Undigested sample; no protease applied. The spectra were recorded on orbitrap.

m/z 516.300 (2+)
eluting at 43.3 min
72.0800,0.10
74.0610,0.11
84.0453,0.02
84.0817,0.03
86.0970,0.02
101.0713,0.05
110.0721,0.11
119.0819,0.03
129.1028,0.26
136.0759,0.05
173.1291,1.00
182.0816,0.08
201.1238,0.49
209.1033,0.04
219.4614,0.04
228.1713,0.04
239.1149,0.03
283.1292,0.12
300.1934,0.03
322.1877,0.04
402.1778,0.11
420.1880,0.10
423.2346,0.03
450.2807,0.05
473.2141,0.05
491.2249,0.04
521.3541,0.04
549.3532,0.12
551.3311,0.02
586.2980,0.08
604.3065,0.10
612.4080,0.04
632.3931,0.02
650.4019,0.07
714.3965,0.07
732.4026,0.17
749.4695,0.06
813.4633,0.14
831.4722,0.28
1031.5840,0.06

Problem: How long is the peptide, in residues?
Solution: A total of 9 residues.

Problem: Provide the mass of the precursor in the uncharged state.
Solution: From (m/z − 1.00728) × 2 we get 1030.585 Da.

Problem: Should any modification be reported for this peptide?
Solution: No reportable modification.

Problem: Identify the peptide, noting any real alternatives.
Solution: TVVKLAHTY
Estimated probability: 99%

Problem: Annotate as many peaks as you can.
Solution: y1 182.0816 | y2 283.1292 | y3 420.1880 | y4 491.2249 | y5 604.3065 | y6 732.4026 | y7 831.4722 | b2 201.1238 | b3 300.1934 | b6 612.4080 | b7 749.4695 | y3-18 402.1778 | y4-18 473.2141 | y5-18 586.2980 | y6-18 714.3965 | y7-18 813.4633 | a1 74.0610 | a2 173.1291 | prec 1031.5840 | internal-AH 209.1033 | internal-VK 228.1713 | internal-HT 239.1149 | internal-LAH 322.1877 | internal-LAHT 423.2346 | internal-KLAH 450.2807 | imm(V) 72.0800 | imm(K-17) 84.0817 | imm(L/I) 86.0970 | imm(H) 110.0721 | imm(Y) 136.0759